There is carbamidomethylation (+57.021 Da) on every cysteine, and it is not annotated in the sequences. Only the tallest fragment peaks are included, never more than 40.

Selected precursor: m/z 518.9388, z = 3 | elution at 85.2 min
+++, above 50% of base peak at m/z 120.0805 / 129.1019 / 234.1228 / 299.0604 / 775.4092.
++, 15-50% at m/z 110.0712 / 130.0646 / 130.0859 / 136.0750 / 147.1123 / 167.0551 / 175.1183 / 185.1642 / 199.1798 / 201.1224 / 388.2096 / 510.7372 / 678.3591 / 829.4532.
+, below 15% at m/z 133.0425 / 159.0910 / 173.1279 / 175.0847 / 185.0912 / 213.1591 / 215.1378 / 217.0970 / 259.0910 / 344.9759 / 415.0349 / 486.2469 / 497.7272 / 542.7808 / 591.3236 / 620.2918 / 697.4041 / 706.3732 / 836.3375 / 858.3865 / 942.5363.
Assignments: 147.1123 y1 +K | 620.2918 y6 | 858.3865 y8 +TH | 486.2469 y9^2 +L | 542.7808 y10^2 +L | 259.0910 b2 +EE | 697.4041 b6 | 129.1019 y1-H2O | 130.0859 y1-NH3 | 110.0712 imm. H
Best candidate: EEIVLLTHGDSVDK (90%)
Mods: none; Molecular formula: C67H111N17O25; Theoretical neutral mass: 1553.7937 Da; Precursor error: +0.6 ppm; Cleavages seen: 6 of 13; Stretches of unproven order: I3-V4, T7-H8, G9-D13

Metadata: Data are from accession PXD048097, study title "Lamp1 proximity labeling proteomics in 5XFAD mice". Source species: Mus musculus. Sample details: treatment: proximity labeling with Lamp1 bait. Proteins were subjected to digestion with trypsin. Acquisition: HCD on Q Exactive.